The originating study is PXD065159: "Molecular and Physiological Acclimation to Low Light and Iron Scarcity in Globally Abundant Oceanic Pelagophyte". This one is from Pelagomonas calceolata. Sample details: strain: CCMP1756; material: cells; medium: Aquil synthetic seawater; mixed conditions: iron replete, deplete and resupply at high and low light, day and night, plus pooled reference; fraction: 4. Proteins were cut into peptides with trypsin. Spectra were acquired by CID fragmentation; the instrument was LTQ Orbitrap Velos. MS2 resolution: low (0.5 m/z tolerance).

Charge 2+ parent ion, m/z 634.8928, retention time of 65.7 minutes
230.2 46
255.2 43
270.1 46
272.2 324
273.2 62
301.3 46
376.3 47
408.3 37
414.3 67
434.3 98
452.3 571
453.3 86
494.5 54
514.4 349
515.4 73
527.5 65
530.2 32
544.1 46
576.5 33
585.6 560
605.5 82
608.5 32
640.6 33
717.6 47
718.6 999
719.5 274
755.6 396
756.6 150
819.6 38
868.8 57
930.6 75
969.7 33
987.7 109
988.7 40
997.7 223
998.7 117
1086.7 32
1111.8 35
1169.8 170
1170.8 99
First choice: [+229.1629]-ALLLDLEPR, secure
Chemical formula: C55[13C]4H102N13[15N]O16; Calculated monoisotopic mass: 1267.7703 Da; Explained intensity: 35%; Cleavages seen: 7 of 8; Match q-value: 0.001; From protein: Tubulin gamma chain (PECAL_4P15650, A0A8J2SJV4); Protein's organism: Pelagomonas calceolata
Fragment ions:
272.2  y2
514.4  y4
301.3  b1
414.3  b2
527.5  b3
640.6  b4
755.6  b5
868.8  b6
997.7  b7
255.2  y2-NH3
969.7  a7
515.4  y4+i
756.6  b5+i
998.7  b7+i